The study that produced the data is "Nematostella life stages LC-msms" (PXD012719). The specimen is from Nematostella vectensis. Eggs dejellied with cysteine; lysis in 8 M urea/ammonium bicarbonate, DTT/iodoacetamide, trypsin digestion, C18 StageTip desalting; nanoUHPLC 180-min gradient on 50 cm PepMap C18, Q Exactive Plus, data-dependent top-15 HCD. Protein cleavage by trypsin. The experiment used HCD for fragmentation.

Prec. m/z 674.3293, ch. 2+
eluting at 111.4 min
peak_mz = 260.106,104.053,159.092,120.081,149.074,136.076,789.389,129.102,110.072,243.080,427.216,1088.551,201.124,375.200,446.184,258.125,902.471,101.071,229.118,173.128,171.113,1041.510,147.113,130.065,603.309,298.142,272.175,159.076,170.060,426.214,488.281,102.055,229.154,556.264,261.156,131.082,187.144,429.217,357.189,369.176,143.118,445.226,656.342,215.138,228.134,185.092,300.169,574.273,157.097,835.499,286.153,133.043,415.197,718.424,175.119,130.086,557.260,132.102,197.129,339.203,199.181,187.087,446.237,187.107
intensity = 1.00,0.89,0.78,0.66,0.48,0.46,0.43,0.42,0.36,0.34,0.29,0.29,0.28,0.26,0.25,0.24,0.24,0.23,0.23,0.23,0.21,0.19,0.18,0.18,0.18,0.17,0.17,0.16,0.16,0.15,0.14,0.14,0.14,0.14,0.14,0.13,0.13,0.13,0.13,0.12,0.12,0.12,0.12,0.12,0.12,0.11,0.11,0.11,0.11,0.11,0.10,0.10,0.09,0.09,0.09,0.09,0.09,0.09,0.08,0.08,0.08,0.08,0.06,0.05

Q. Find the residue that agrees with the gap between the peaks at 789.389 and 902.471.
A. Delta = 113.082; match: leucine or isoleucine (L/I) (residue mass 113.084).

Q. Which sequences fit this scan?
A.
* MQWLWDINNK - 0.99

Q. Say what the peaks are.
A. {"147.113": "y(1)", "261.156": "y(2)", "375.200": "y(3)", "488.281": "y(4)", "603.309": "y(5)", "789.389": "y(6)", "902.471": "y(7)", "1088.551": "y(8)", "260.106": "b(2)", "446.184": "b(3)", "129.102": "y(1)-H2O", "130.086": "y(1)-NH3", "357.189": "y(3)-H2O", "243.080": "b(2)-NH3", "415.197": "internal LWD", "101.071": "imm Q", "104.053": "imm M", "159.092": "imm W"}

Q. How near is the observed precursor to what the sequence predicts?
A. Error in ppm: -0.1 (calculated m/z 674.3293).

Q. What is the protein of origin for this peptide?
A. Alanine--glyoxylate aminotransferase 2, mitochondrial (NEMVEDRAFT_v1g214753, A7SMZ4), residues 46 to 55.